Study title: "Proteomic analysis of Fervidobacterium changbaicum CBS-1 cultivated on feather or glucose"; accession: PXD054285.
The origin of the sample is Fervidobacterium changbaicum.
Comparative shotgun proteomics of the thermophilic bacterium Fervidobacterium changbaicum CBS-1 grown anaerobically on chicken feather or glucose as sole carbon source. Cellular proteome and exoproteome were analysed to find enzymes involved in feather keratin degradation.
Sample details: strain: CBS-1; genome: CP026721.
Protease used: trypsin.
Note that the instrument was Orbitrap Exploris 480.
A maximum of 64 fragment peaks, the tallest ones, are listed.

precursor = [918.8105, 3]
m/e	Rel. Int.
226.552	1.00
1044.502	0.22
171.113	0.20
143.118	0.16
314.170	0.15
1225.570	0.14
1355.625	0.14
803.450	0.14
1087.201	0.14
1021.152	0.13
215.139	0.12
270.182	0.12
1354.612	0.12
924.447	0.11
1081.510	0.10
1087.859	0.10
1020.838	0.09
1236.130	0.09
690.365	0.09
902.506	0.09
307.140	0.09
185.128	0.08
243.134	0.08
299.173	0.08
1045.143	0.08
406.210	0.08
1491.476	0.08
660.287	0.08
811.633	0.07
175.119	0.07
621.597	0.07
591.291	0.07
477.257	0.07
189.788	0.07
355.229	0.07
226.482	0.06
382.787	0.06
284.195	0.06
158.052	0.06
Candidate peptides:
1. AVIAEGMESGGHIGEVTTLVLVNAVC[Carbamidomethyl]K (0.90)
Mods: carbamidomethylation on C26
Monoisotopic mass: 2753.4092 Da
Error: +0.2 ppm
Share of listed intensity explained: 28%
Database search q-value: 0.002
Measured neutral mass: 2753.410 Da
Termini: one end was not made by the enzyme
Interpreted peaks: 171.113 -> b2; 143.118 -> a2; 314.170 -> internal-IAE; 803.450 -> y7; 1236.130 -> y24++; 690.365 -> y6; 902.506 -> y8; 307.140 -> y2; 406.210 -> y3; 591.291 -> y5; 477.257 -> y4; 355.229 -> b4; 284.195 -> b3